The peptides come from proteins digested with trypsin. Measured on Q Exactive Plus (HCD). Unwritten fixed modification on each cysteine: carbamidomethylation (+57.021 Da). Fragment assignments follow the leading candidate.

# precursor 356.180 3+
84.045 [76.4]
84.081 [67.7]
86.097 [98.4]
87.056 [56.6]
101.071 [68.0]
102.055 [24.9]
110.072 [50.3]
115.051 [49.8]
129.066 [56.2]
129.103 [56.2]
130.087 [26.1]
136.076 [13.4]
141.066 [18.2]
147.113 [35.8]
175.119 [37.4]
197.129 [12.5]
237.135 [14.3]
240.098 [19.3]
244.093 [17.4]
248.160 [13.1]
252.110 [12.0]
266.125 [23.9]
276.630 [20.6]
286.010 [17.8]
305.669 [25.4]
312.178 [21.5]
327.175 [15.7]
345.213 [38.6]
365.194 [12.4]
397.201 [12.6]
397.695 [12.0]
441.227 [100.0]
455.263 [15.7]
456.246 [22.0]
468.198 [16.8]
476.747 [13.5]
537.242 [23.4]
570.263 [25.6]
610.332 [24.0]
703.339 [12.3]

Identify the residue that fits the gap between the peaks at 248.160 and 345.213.
That is a gap of 97.053, so it matches proline (P) (residue mass 97.053).

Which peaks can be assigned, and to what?
147.11 is y1 +K, 248.16 is y2 +T, 345.21 is y3 +P, 610.33 is y5 +HQ, 305.67 is y5++, 441.23 is y8++ +GDV, 476.75 is y9++ +A, 115.05 is b2 +GG, 129.10 is y1-H2O, 130.09 is y1-NH3, 455.26 is y4-H2O, 456.25 is y4-NH3, 87.06 is a2, 244.09 is int(AGD), 365.19 is int(VHQ), 84.05 is imm Q-NH3, 84.08 is imm K-NH3, 101.07 is imm Q, 110.07 is imm H

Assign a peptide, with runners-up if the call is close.
GGAGDVHQPTK
Estimated confidence: 0.99